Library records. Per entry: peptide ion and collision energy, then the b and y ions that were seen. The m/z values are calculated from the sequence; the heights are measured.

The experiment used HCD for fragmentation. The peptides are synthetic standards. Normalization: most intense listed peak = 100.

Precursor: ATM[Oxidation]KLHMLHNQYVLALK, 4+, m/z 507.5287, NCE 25
	147.1128: 29 "y(1)"
	441.2216: 71 "b(11)³⁺"
	444.3181: 43 "y(4)"
	540.2781: 29 "b(9)²⁺"
	543.3865: 43 "y(5)"
	619.0076: 100 "y(15)³⁺"
	652.6901: 71 "y(16)³⁺"
	661.3288: 43 "b(11)²⁺"
	665.3710: 29 "y(11)²⁺"
	706.4498: 43 "y(6)"
	742.8605: 29 "b(12)²⁺"
	792.3947: 29 "b(13)²⁺"
	884.4553: 29 "b(15)²⁺"

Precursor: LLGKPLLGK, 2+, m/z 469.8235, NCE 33
	147.1128: 14 "y(1)"
	204.1343: 15 "y(2)"
	227.1754: 15 "b(2)"
	317.2183: 13 "y(3)"
	328.2287: 2 "y(6)²⁺"
	356.7394: 7 "y(7)²⁺"
	412.2918: 2 "b(4)"
	413.2815: 33 "y(8)²⁺"
	430.3024: 3 "y(4)"
	509.3446: 19 "b(5)"
	527.3552: 73 "y(5)"
	622.4286: 6 "b(6)"
	655.4501: 6 "y(6)"
	712.4716: 100 "y(7)"
	735.5127: 3 "b(7)"
	792.5342: 1 "b(8)"
	825.5557: 25 "y(8)"

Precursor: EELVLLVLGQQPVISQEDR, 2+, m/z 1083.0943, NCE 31
	175.1190: 40 "y(1)"
	259.0925: 23 "b(2)"
	290.1459: 7 "y(2)"
	372.1765: 56 "b(3)"
	471.2449: 31 "b(4)"
	547.2471: 11 "y(4)"
	584.3290: 60 "b(5)"
	634.2791: 41 "y(5)"
	697.4131: 49 "b(6)"
	747.3632: 12 "y(6)"
	796.4815: 27 "b(7)"
	943.4843: 72 "y(8)"
	1071.5430: 23 "y(9)"
	1199.6014: 22 "y(10)"
	1256.6229: 100 "y(11)"
	1369.7070: 59 "y(12)"
	1468.7754: 24 "y(13)"

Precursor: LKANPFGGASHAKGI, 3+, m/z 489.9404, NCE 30
	132.1019: 6 "y(1)"
	189.1234: 6 "y(2)"
	242.1863: 17 "b(2)"
	262.6632: 2 "b(5)²⁺"
	263.1608: 5 "y(5)²⁺"
	306.6768: 9 "y(6)²⁺"
	313.2234: 6 "b(3)"
	317.2183: 9 "y(3)"
	364.7081: 2 "b(7)²⁺"
	370.7061: 7 "y(8)²⁺"
	388.2554: 9 "y(4)"
	399.2169: 7 "y(9)²⁺"
	427.2664: 10 "b(4)"
	472.7511: 8 "y(10)²⁺"
	521.2775: 100 "y(11)²⁺"
	524.3191: 8 "b(5)"
	525.3143: 10 "y(5)"
	578.2989: 15 "y(12)²⁺"
	612.3464: 13 "y(6)"
	613.8174: 21 "y(13)²⁺"
	640.3489: 2 "b(13)²⁺"
	668.8597: 5 "b(14)²⁺"
	677.8649: 18 "y(14)²⁺"
	740.4050: 8 "y(8)"
	785.4304: 4 "b(8)"
	797.4265: 43 "y(9)"
	943.4996: 2 "b(10)"
	944.4948: 10 "y(10)"
	1041.5476: 13 "y(11)"

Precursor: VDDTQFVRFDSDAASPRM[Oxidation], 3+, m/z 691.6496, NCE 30
	215.1026: 60 "b(2)"
	253.6232: 2 "y(4)²⁺"
	330.1296: 33 "b(3)"
	419.2071: 20 "y(3)"
	431.1772: 20 "b(4)"
	481.2405: 3 "b(8)²⁺"
	506.2391: 21 "y(4)"
	559.2358: 10 "b(5)"
	577.2762: 41 "y(5)"
	634.7880: 47 "y(11)²⁺"
	648.3134: 50 "y(6)"
	684.3223: 52 "y(12)²⁺"
	706.3043: 6 "b(6)"
	713.3177: 5 "b(12)²⁺"
	748.8362: 10 "b(13)²⁺"
	757.8564: 96 "y(13)²⁺"
	763.3403: 14 "y(7)"
	821.8857: 58 "y(14)²⁺"
	850.3723: 23 "y(8)"
	872.4096: 52 "y(15)²⁺"
	929.9230: 84 "y(16)²⁺"
	961.4738: 7 "b(8)"
	965.3993: 6 "y(9)"
	987.4365: 100 "y(17)²⁺"
	1112.4677: 5 "y(10)"

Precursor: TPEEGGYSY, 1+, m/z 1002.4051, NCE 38
	182.0812: 13 "y(1)"
	199.1077: 100 "b(2)"
	269.1132: 26 "y(2)"
	328.1503: 61 "b(3)"
	432.1765: 1 "y(3)"
	457.1929: 16 "b(4)"
	514.2144: 4 "b(5)"
	571.2358: 6 "b(6)"
	734.2991: 1 "b(7)"
	901.3574: 2 "y(8)"

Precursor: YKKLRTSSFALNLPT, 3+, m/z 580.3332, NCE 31
	120.0655: 1 "y(1)"
	217.1183: 100 "y(2)"
	292.1656: 5 "b(2)"
	330.2024: 3 "y(3)"
	556.3166: 3 "b(9)²⁺"
	591.8351: 17 "b(10)²⁺"
	648.3771: 20 "b(11)²⁺"
	705.3986: 57 "b(12)²⁺"
	761.9407: 30 "b(13)²⁺"
	1182.6630: 2 "b(10)"
	1295.7471: 1 "b(11)"
	1409.7899: 2 "b(12)"